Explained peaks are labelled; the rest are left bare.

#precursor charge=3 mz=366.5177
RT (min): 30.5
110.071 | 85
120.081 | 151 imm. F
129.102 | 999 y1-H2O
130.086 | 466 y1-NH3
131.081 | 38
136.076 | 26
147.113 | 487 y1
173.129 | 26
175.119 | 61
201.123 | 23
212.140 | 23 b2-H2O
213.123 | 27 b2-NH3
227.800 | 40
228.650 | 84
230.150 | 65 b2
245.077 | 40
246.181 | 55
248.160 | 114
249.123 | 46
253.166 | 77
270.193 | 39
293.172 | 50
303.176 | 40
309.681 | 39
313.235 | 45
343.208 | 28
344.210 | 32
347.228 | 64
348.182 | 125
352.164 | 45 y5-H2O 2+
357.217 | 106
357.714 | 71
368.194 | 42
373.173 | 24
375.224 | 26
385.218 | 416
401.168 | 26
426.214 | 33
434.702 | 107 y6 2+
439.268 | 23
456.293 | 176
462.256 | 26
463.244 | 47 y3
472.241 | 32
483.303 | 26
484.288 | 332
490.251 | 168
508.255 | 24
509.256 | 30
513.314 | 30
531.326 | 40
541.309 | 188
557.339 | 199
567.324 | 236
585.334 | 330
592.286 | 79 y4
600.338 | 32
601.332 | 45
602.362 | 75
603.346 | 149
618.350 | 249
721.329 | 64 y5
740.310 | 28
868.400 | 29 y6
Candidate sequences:
#1 TKFEEC[Carbamidomethyl]RK (prob. 98%)
PTMs: carbamidomethylation on C6
Chemical formula: C46H76N14O15S
Calculated monoisotopic mass: 1096.5335 Da
Explained intensity: 37%
Backbone bonds with an ion: 5 of 7
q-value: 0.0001
From protein: Ran-specific GTPase-activating protein (Ranbp1, P34022)
Species: Mus musculus
Observed mass: 1096.531 Da

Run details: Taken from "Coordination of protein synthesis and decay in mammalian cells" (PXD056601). Sample organism: Mus musculus. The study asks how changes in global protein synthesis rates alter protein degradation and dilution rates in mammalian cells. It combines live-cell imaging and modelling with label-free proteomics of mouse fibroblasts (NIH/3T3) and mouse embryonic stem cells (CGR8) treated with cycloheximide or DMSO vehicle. Proteolysis: trypsin. How were the spectra acquired? On Orbitrap Exploris 480, using HCD.